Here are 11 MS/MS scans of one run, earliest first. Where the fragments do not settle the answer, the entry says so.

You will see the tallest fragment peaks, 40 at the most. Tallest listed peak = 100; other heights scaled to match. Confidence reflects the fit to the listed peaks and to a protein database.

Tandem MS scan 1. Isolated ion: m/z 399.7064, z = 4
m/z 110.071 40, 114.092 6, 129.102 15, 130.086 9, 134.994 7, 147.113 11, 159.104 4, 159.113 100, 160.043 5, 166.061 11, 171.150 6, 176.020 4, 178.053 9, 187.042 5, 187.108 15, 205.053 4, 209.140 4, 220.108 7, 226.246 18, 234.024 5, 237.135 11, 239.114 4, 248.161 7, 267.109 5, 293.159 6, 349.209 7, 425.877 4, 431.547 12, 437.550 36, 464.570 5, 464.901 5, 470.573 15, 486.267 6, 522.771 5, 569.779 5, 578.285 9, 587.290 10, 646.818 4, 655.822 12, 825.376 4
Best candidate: SVVHEGLHNHHTTK [0.99]
PTMs: none | Elemental formula: C68H106N24O21 | Mass error: +0.0 ppm | Measured neutral mass: 1594.796 Da | Residues the ladder does not order: S1-V2, G6-H10
Assignments:
m/z 110.071 40 <imm H>, 114.092 6 <?>, 129.102 15 <y1-H2O>, 130.086 9 <y1-NH3>, 134.994 7 <?>, 147.113 11 <y1>, 159.104 4 <?>, 159.113 100 <a2>, 160.043 5 <?>, 166.061 11 <?>, 171.150 6 <?>, 176.020 4 <?>, 178.053 9 <?>, 187.042 5 <?>, 187.108 15 <b2>, 205.053 4 <?>, 209.140 4 <int VH-CO>, 220.108 7 <?>, 226.246 18 <?>, 234.024 5 <?>, 237.135 11 <int VH>, 239.114 4 <int HT>, 248.161 7 <y2>, 267.109 5 <int HE>, 293.159 6 <?>, 349.209 7 <y3>, 425.877 4 <?>, 431.547 12 <?>, 437.550 36 <y11 3+>, 464.570 5 <?>, 464.901 5 <?>, 470.573 15 <y12 3+>, 486.267 6 <y4>, 522.771 5 <y9 2+>, 569.779 5 <?>, 578.285 9 <y10-H2O 2+>, 587.290 10 <y10 2+>, 646.818 4 <y11-H2O 2+>, 655.822 12 <y11 2+>, 825.376 4 <?>

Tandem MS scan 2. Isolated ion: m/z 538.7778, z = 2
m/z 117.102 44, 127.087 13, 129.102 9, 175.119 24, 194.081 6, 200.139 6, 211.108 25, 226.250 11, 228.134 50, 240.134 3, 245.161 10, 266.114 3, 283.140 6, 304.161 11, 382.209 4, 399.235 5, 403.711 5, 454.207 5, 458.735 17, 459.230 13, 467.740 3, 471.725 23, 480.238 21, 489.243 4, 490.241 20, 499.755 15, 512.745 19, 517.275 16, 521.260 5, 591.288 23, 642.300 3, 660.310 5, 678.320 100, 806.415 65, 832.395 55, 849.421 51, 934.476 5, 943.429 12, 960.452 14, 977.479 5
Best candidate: VQK[Carbamyl]STWER [0.90]
PTMs: carbamylation on K3 | Elemental formula: C46H73N15O15 | Mass error: -0.0 ppm | Measured neutral mass: 1075.541 Da | Residues the ladder does not order: none
Assignments:
m/z 117.102 44 <?>, 127.087 13 <?>, 129.102 9 <?>, 175.119 24 <y1>, 194.081 6 <?>, 200.139 6 <a2>, 211.108 25 <b2-NH3>, 226.250 11 <?>, 228.134 50 <b2>, 240.134 3 <?>, 245.161 10 <?>, 266.114 3 <?>, 283.140 6 <?>, 304.161 11 <y2>, 382.209 4 <b3-NH3>, 399.235 5 <b3>, 403.711 5 <?>, 454.207 5 <?>, 458.735 17 <?>, 459.230 13 <?>, 467.740 3 <?>, 471.725 23 <?>, 480.238 21 <y7-H2O 2+>, 489.243 4 <y7 2+>, 490.241 20 <y3>, 499.755 15 <?>, 512.745 19 <?>, 517.275 16 <?>, 521.260 5 <?>, 591.288 23 <y4>, 642.300 3 <?>, 660.310 5 <y5-H2O>, 678.320 100 <y5>, 806.415 65 <?>, 832.395 55 <y6-NH3>, 849.421 51 <y6>, 934.476 5 <?>, 943.429 12 <?>, 960.452 14 <y7-NH3>, 977.479 5 <y7>

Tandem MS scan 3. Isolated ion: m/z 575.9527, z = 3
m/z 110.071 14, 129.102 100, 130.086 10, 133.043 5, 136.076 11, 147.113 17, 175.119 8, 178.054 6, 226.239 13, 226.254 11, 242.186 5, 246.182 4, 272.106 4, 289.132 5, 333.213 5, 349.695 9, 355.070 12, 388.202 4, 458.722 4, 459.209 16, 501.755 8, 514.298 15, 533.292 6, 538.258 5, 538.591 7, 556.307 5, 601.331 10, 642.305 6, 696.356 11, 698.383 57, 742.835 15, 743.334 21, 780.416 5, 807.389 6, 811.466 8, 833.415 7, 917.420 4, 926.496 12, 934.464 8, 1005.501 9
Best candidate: LKSNN[Deamidated]YATHYAESVK [0.65]; alternatively LKSN[Deamidated]NYATHYAESVK [0.30]
The doubt is over which residue is modified.
Measured neutral mass: 1724.836 Da
Assignments under the best match:
m/z 110.071 14 <imm H>, 129.102 100 <y1-H2O>, 130.086 10 <y1-NH3>, 133.043 5 <?>, 136.076 11 <imm Y>, 147.113 17 <y1>, 175.119 8 <?>, 178.054 6 <?>, 226.239 13 <?>, 226.254 11 <?>, 242.186 5 <b2>, 246.182 4 <y2>, 272.106 4 <?>, 289.132 5 <?>, 333.213 5 <y3>, 349.695 9 <?>, 355.070 12 <?>, 388.202 4 <?>, 458.722 4 <?>, 459.209 16 <?>, 501.755 8 <?>, 514.298 15 <?>, 533.292 6 <y5>, 538.258 5 <y14 3+>, 538.591 7 <y14 3+ 13C>, 556.307 5 <?>, 601.331 10 <?>, 642.305 6 <y11 2+>, 696.356 11 <y6>, 698.383 57 <?>, 742.835 15 <y13 2+>, 743.334 21 <y13 2+ 13C>, 780.416 5 <?>, 807.389 6 <?>, 811.466 8 <?>, 833.415 7 <y7>, 917.420 4 <?>, 926.496 12 <?>, 934.464 8 <y8>, 1005.501 9 <y9>

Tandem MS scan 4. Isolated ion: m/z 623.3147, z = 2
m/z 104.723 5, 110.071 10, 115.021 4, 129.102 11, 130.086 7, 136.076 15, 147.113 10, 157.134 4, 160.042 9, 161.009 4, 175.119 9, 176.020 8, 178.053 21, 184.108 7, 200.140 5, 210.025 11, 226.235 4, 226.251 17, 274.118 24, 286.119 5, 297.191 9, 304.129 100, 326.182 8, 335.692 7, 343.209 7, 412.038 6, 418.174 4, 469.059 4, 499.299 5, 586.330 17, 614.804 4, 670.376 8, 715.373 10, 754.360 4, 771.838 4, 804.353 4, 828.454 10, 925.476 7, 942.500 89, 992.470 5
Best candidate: YAS[Dehydrated]NLESGVPAR [0.85]
PTMs: dehydration on S3 | Elemental formula: C54H84N16O18 | Mass error: -0.1 ppm | Measured neutral mass: 1244.615 Da | Residues the ladder does not order: Y1-S3, P10-A11
Assignments:
m/z 104.723 5 <?>, 110.071 10 <?>, 115.021 4 <?>, 129.102 11 <?>, 130.086 7 <?>, 136.076 15 <imm Y>, 147.113 10 <?>, 157.134 4 <?>, 160.042 9 <?>, 161.009 4 <?>, 175.119 9 <y1>, 176.020 8 <?>, 178.053 21 <?>, 184.108 7 <?>, 200.140 5 <?>, 210.025 11 <?>, 226.235 4 <?>, 226.251 17 <?>, 274.118 24 <?>, 286.119 5 <b3-H2O>, 297.191 9 <?>, 304.129 100 <b3>, 326.182 8 <y3-NH3>, 335.692 7 <?>, 343.209 7 <y3>, 412.038 6 <?>, 418.174 4 <b4>, 469.059 4 <?>, 499.299 5 <y5>, 586.330 17 <y6>, 614.804 4 <parent-NH3 2+>, 670.376 8 <?>, 715.373 10 <y7>, 754.360 4 <?>, 771.838 4 <?>, 804.353 4 <b8>, 828.454 10 <y8>, 925.476 7 <y9-NH3>, 942.500 89 <y9>, 992.470 5 <?>

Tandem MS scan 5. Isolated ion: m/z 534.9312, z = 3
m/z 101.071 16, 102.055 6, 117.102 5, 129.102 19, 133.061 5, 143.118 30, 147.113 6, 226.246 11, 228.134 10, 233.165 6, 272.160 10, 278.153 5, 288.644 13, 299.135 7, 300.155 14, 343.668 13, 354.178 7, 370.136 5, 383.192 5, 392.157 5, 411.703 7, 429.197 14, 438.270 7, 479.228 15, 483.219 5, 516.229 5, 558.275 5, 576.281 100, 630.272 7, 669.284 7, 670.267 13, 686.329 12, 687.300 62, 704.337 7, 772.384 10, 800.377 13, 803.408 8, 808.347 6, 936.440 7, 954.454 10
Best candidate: [Carbamidomethyl]-LEESGGGLVQPGGSMK [0.70]
Measured neutral mass: 1601.772 Da
Assignments:
m/z 101.071 16 <imm Q>, 102.055 6 <imm E>, 117.102 5 <?>, 129.102 19 <y1-H2O>, 133.061 5 <?>, 143.118 30 <a1>, 147.113 6 <y1>, 226.246 11 <?>, 228.134 10 <int VQ>, 233.165 6 <?>, 272.160 10 <a2>, 278.153 5 <y2>, 288.644 13 <y6 2+>, 299.135 7 <int PGGS>, 300.155 14 <b2>, 343.668 13 <y7-H2O 2+>, 354.178 7 <?>, 370.136 5 <?>, 383.192 5 <?>, 392.157 5 <?>, 411.703 7 <?>, 429.197 14 <b3>, 438.270 7 <int LVQP>, 479.228 15 <y5>, 483.219 5 <?>, 516.229 5 <b4>, 558.275 5 <y6-H2O>, 576.281 100 <y6>, 630.272 7 <b6>, 669.284 7 <b7-H2O>, 670.267 13 <?>, 686.329 12 <y7-H2O>, 687.300 62 <b7>, 704.337 7 <y7>, 772.384 10 <a8>, 800.377 13 <b8>, 803.408 8 <y8>, 808.347 6 <?>, 936.440 7 <?>, 954.454 10 <?>

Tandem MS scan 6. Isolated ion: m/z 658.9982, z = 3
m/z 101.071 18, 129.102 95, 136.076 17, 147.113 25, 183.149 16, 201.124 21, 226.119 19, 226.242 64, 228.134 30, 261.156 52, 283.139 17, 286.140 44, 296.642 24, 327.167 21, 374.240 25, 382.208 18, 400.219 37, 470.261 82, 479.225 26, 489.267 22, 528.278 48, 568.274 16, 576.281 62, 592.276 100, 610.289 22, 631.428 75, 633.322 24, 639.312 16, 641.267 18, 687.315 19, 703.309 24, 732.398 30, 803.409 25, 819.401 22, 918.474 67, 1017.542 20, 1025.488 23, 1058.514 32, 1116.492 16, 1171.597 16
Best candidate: EVKLE[Carbamidomethyl]ESGGGLVQP[Oxidation]GGSMK [0.20]; alternatively [Carbamidomethyl]-EVKLEESGGGLVQPGGSM[Oxidation]K [0.15]
The doubt is over which residue is modified.
Measured neutral mass: 1973.973 Da
Assignments under the best match:
m/z 101.071 18 <imm Q>, 129.102 95 <y1-H2O>, 136.076 17 <?>, 147.113 25 <y1>, 183.149 16 <?>, 201.124 21 <a2>, 226.119 19 <?>, 226.242 64 <?>, 228.134 30 <?>, 261.156 52 <?>, 283.139 17 <?>, 286.140 44 <?>, 296.642 24 <y6 2+>, 327.167 21 <?>, 374.240 25 <?>, 382.208 18 <?>, 400.219 37 <?>, 470.261 82 <?>, 479.225 26 <y5>, 489.267 22 <?>, 528.278 48 <?>, 568.274 16 <?>, 576.281 62 <?>, 592.276 100 <y6>, 610.289 22 <?>, 631.428 75 <?>, 633.322 24 <?>, 639.312 16 <?>, 641.267 18 <?>, 687.315 19 <?>, 703.309 24 <y7-NH3>, 732.398 30 <?>, 803.409 25 <?>, 819.401 22 <y8>, 918.474 67 <?>, 1017.542 20 <?>, 1025.488 23 <b10-H2O>, 1058.514 32 <?>, 1116.492 16 <?>, 1171.597 16 <?>

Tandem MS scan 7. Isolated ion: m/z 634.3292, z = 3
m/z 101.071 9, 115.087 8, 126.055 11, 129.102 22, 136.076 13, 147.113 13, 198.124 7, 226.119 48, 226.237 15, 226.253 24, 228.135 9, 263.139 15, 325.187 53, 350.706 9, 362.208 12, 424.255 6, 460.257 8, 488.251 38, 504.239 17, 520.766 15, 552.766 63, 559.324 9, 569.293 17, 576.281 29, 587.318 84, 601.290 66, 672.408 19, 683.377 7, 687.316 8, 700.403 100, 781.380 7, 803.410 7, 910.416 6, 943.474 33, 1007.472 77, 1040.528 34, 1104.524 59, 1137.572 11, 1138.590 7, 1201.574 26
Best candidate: PQVYVLPPPEEEM[Oxidation]TKK [0.99]
PTMs: oxidation on M13 | Elemental formula: C86H137N19O27S | Mass error: +0.3 ppm | Measured neutral mass: 1899.966 Da | Residues the ladder does not order: P1-Q2, E11-K15
Assignments:
m/z 101.071 9 <imm Q>, 115.087 8 <?>, 126.055 11 <?>, 129.102 22 <y1-H2O>, 136.076 13 <imm Y>, 147.113 13 <y1>, 198.124 7 <a2>, 226.119 48 <b2>, 226.237 15 <?>, 226.253 24 <?>, 228.135 9 <int QV>, 263.139 15 <int VY>, 325.187 53 <b3>, 350.706 9 <?>, 362.208 12 <int VYV>, 424.255 6 <?>, 460.257 8 <a4>, 488.251 38 <b4>, 504.239 17 <y8 2+>, 520.766 15 <y9-CH4SO 2+>, 552.766 63 <y9 2+>, 559.324 9 <a5>, 569.293 17 <y10-CH4SO 2+>, 576.281 29 <?>, 587.318 84 <b5>, 601.290 66 <y10 2+>, 672.408 19 <a6>, 683.377 7 <b6-NH3>, 687.316 8 <?>, 700.403 100 <b6>, 781.380 7 <y6>, 803.410 7 <?>, 910.416 6 <y7>, 943.474 33 <y8-CH4SO>, 1007.472 77 <y8>, 1040.528 34 <y9-CH4SO>, 1104.524 59 <y9>, 1137.572 11 <y10-CH4SO>, 1138.590 7 <?>, 1201.574 26 <y10>

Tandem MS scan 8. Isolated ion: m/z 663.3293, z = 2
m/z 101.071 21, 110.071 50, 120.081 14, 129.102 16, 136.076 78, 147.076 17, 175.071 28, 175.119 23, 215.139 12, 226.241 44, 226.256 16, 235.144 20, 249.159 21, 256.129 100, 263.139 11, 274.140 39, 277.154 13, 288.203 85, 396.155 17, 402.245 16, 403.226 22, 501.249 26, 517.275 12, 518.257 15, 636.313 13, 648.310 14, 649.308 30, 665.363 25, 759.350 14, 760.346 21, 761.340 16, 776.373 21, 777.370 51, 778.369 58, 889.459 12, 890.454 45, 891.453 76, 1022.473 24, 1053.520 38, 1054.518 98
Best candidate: SSVYLQMNN[Deamidated]LR [0.70]; alternatively SSVYLQMN[Deamidated]NLR [0.30]
The doubt is over which residue is modified.
Measured neutral mass: 1324.644 Da
Assignments under the best match:
m/z 101.071 21 <imm Q>, 110.071 50 <?>, 120.081 14 <?>, 129.102 16 <?>, 136.076 78 <imm Y>, 147.076 17 <a2>, 175.071 28 <b2>, 175.119 23 <y1>, 215.139 12 <?>, 226.241 44 <?>, 226.256 16 <?>, 235.144 20 <?>, 249.159 21 <?>, 256.129 100 <b3-H2O>, 263.139 11 <?>, 274.140 39 <b3>, 277.154 13 <?>, 288.203 85 <y2>, 396.155 17 <?>, 402.245 16 <?>, 403.226 22 <y3>, 501.249 26 <?>, 517.275 12 <y4>, 518.257 15 <y8-NH3 2+>, 636.313 13 <?>, 648.310 14 <y5>, 649.308 30 <?>, 665.363 25 <?>, 759.350 14 <y6-NH3>, 760.346 21 <?>, 761.340 16 <?>, 776.373 21 <y6>, 777.370 51 <?>, 778.369 58 <?>, 889.459 12 <y7>, 890.454 45 <?>, 891.453 76 <?>, 1022.473 24 <?>, 1053.520 38 <?>, 1054.518 98 <?>

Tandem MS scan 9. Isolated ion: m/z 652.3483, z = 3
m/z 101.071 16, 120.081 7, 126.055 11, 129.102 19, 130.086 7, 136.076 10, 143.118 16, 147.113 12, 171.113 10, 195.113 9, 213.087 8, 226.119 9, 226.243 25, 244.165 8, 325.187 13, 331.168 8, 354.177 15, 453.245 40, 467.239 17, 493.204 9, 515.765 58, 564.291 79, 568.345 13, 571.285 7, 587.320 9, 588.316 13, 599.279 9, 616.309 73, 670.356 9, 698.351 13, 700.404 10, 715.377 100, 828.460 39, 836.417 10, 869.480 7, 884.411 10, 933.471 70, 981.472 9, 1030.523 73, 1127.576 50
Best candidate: [Carbamidomethyl]-APQVYVLPPPAEEMTKK [0.75]
Measured neutral mass: 1954.023 Da
Assignments:
m/z 101.071 16 <a1>, 120.081 7 <?>, 126.055 11 <?>, 129.102 19 <y1-H2O>, 130.086 7 <y1-NH3>, 136.076 10 <imm Y>, 143.118 16 <?>, 147.113 12 <y1>, 171.113 10 <?>, 195.113 9 <int PP>, 213.087 8 <?>, 226.119 9 <b2>, 226.243 25 <?>, 244.165 8 <?>, 325.187 13 <int PQV>, 331.168 8 <?>, 354.177 15 <b3>, 453.245 40 <b4>, 467.239 17 <y8 2+>, 493.204 9 <?>, 515.765 58 <y9 2+>, 564.291 79 <y10 2+>, 568.345 13 <?>, 571.285 7 <?>, 587.320 9 <int PQVYV>, 588.316 13 <a5>, 599.279 9 <b5-NH3>, 616.309 73 <b5>, 670.356 9 <?>, 698.351 13 <b6-NH3>, 700.404 10 <int PQVYVL>, 715.377 100 <b6>, 828.460 39 <b7>, 836.417 10 <y7>, 869.480 7 <?>, 884.411 10 <?>, 933.471 70 <y8>, 981.472 9 <?>, 1030.523 73 <y9>, 1127.576 50 <y10>

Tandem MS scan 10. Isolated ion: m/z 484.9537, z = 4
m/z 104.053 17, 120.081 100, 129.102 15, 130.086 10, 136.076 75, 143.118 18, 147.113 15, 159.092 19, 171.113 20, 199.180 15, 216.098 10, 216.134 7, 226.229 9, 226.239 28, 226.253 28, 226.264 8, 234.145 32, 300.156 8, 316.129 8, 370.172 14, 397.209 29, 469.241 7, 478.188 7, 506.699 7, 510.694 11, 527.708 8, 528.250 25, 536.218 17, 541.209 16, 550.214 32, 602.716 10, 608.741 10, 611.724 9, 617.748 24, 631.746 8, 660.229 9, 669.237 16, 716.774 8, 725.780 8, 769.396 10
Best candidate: NTATVLDSDGSYFMYSK plus a calcium ion in place of two protons (+37.947 Da), site not determined [0.90]
Measured neutral mass: 1935.786 Da
Assignments:
m/z 104.053 17 <imm M>, 120.081 100 <imm F>, 129.102 15 <y1-H2O>, 130.086 10 <y1-NH3>, 136.076 75 <imm Y>, 143.118 18 <?>, 147.113 15 <y1>, 159.092 19 <?>, 171.113 20 <?>, 199.180 15 <?>, 216.098 10 <b2>, 216.134 7 <y2-H2O>, 226.229 9 <?>, 226.239 28 <?>, 226.253 28 <?>, 226.264 8 <?>, 234.145 32 <y2>, 300.156 8 <?>, 316.129 8 <?>, 370.172 14 <b4-H2O>, 397.209 29 <y3>, 469.241 7 <b5-H2O>, 478.188 7 <?>, 506.699 7 <?>, 510.694 11 <?>, 527.708 8 <?>, 528.250 25 <y4>, 536.218 17 <?>, 541.209 16 <?>, 550.214 32 <?>, 602.716 10 <y10-H2O 2+>, 608.741 10 <?>, 611.724 9 <y10 2+>, 617.748 24 <?>, 631.746 8 <?>, 660.229 9 <y11-H2O 2+>, 669.237 16 <y11 2+>, 716.774 8 <y12-H2O 2+>, 725.780 8 <y12 2+>, 769.396 10 <?>

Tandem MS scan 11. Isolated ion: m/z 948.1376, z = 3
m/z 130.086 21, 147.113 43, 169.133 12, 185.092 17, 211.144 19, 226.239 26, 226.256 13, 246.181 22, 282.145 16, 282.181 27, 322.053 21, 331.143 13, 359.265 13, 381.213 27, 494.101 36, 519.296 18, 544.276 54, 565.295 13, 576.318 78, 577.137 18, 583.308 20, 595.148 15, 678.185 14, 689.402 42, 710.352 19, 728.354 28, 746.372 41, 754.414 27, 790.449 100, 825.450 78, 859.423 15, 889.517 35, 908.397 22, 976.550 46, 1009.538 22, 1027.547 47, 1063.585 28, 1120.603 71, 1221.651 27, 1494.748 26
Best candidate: TTAPSVYPLAPVC[Trioxidation]GDTTGSSVTLGC[Carbamidomethyl]LVK [0.35]
Measured neutral mass: 2841.391 Da
Assignments:
m/z 130.086 21 <y1-NH3>, 147.113 43 <y1>, 169.133 12 <?>, 185.092 17 <b2-H2O>, 211.144 19 <int PL>, 226.239 26 <?>, 226.256 13 <?>, 246.181 22 <y2>, 282.145 16 <?>, 282.181 27 <int PLA>, 322.053 21 <?>, 331.143 13 <int LGC[Carbamidomethyl]>, 359.265 13 <y3>, 381.213 27 <?>, 494.101 36 <?>, 519.296 18 <y4>, 544.276 54 <int PSVYP>, 565.295 13 <?>, 576.318 78 <y5>, 577.137 18 <?>, 583.308 20 <?>, 595.148 15 <?>, 678.185 14 <?>, 689.402 42 <y6>, 710.352 19 <?>, 728.354 28 <?>, 746.372 41 <?>, 754.414 27 <?>, 790.449 100 <y7>, 825.450 78 <?>, 859.423 15 <?>, 889.517 35 <y8>, 908.397 22 <?>, 976.550 46 <y9>, 1009.538 22 <?>, 1027.547 47 <?>, 1063.585 28 <y10>, 1120.603 71 <y11>, 1221.651 27 <y12>, 1494.748 26 <y15>

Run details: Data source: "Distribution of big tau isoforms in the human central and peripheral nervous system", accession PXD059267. The specimen is from Homo sapiens. Proteolytic enzyme: trypsin. Instrument and fragmentation method: Orbitrap Exploris 480, HCD.